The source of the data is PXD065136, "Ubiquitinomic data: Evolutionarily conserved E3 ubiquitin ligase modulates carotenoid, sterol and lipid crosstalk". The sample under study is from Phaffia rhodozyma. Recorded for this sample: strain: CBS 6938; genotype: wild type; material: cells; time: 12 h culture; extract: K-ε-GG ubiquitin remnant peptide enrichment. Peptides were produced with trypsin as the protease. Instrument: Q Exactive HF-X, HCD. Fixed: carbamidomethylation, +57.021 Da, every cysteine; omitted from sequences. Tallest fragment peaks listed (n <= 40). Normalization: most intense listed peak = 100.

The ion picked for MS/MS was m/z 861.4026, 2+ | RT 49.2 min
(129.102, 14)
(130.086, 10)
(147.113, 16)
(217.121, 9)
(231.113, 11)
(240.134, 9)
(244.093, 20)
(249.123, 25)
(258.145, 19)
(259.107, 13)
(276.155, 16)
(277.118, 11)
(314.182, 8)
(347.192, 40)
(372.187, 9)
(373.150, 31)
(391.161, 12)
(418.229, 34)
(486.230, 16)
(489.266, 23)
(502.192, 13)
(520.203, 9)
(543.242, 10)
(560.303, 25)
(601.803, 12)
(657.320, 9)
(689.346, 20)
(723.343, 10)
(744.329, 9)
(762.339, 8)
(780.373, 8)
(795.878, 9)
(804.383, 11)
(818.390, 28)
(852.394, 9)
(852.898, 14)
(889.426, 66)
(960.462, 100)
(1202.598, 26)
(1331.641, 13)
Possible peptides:
- EFNEK[GG]AAEEAAAAEK | firm, 99%
PTMs: a diglycine remnant of ubiquitin on K5 | Theoretical neutral mass: 1720.7904 Da | Backbone bonds with an ion: 13 of 14 | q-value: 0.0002 | Protein: Mitochondrial outer membrane protein OM14 C-terminal domain-containing protein (A0A0F7SME8) | Protein positions: 109-123 | Protein's organism: Phaffia rhodozyma | Observed mass: 1720.791 Da | Residues the ladder does not order: E1-F2
Fragment matches:
y1-H2O	129.102
y1-NH3	130.086
y1	147.113
internal NE	244.093
a2	249.123
y2-H2O	258.145
b2-H2O	259.107
y2	276.155
b2	277.118
internal K[GG]A	314.182
y3	347.192
internal EK[GG]	372.187
b3-H2O	373.150
b3	391.161
y4	418.229
internal NEK[GG]	486.230
y5	489.266
b4-H2O	502.192
b4	520.203
y6	560.303
y11^2	601.803
y12-H2O^2	657.320
y7	689.346
y13^2	723.343
b5-H2O	744.329
b5	762.339
y8	818.390
precursor-H2O^2	852.394
precursor-H2O^2 isotope	852.898
y9	889.426
y10	960.462
y11	1202.598
y12	1331.641